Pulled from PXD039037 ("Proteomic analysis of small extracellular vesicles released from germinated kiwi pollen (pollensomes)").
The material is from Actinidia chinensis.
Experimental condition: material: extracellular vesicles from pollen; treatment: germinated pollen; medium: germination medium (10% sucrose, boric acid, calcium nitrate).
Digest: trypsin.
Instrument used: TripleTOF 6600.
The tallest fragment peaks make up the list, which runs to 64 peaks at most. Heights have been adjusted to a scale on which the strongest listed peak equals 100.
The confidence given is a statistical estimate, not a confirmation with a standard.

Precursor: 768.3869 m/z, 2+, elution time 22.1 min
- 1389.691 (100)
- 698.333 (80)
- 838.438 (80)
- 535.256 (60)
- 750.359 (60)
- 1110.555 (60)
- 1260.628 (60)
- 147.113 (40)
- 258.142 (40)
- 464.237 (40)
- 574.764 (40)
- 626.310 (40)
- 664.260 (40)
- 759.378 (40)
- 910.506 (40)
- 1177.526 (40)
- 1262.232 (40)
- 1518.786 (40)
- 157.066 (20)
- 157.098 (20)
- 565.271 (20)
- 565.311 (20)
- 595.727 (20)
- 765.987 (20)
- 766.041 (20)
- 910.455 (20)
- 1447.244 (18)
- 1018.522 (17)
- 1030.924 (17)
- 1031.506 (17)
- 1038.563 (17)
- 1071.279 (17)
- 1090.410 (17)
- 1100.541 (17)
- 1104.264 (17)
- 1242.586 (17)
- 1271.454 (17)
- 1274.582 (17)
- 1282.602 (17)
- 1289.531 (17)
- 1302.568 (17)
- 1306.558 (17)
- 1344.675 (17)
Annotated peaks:
147.11 y(1) +K
464.24 y(4) +STE
698.33 y(6) +YA
910.51 y(8) +IV
1110.56 y(10) +AE
1282.60 y(12) +GD
838.44 b(8)
1260.63 b(12)
1389.69 b(13) +E
258.14 y(2)-H2O
759.38 precursor-H2O++
Proposed sequence: RPGDAEIVYASTEK
Certainty: confident
Competing matches: none close
Theoretical neutral mass: 1534.7627 Da | Error: -2.3 ppm | Backbone bonds with an ion: 7 of 13 | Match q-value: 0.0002 | From protein: UDP-glucose 4-epimerase (CEY00_Acc15575, A0A2R6QN19) | Protein positions: 297-310 | Protein's organism: Actinidia chinensis | Measured neutral mass: 1534.759 Da | Residues the ladder does not order: R1-P2, G3-D4, A5-E6, I7-V8, Y9-A10, S11-T12